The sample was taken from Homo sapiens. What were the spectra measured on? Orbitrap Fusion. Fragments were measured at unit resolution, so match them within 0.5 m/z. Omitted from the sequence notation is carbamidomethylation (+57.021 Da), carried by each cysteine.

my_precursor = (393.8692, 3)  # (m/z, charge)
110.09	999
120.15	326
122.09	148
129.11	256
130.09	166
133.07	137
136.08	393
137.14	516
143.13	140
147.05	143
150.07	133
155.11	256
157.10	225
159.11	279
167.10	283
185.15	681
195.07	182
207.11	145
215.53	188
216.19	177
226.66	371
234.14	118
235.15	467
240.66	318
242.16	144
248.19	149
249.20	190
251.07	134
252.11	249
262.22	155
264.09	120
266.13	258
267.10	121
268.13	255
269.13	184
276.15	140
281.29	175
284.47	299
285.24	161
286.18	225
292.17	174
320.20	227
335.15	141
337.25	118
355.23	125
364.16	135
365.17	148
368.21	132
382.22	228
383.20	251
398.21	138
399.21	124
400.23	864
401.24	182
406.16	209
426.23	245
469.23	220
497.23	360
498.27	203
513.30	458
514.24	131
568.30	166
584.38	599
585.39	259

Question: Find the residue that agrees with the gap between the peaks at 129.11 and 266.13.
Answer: A residue mass of 137.06, that of histidine (H), matches the observed gap of 137.02.

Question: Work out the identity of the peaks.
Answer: 110.09 imm H; 129.11 b2; 167.10 y1-H2O; 185.15 y1; 249.20 b5²⁺; 266.13 b3; 286.18 y2; 383.20 y3-NH3; 400.23 y3; 401.24 y3 M+1; 426.23 b4; 497.23 b5; 513.30 y4; 514.24 y4 M+1; 584.38 y5; 585.39 y5 M+1

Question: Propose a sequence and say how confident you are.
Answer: AGHCAVAINTR(+10) (near certain)

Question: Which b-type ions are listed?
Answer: b2, b3, b4 and b5.

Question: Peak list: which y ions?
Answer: y1, y2, y3, y4 and y5.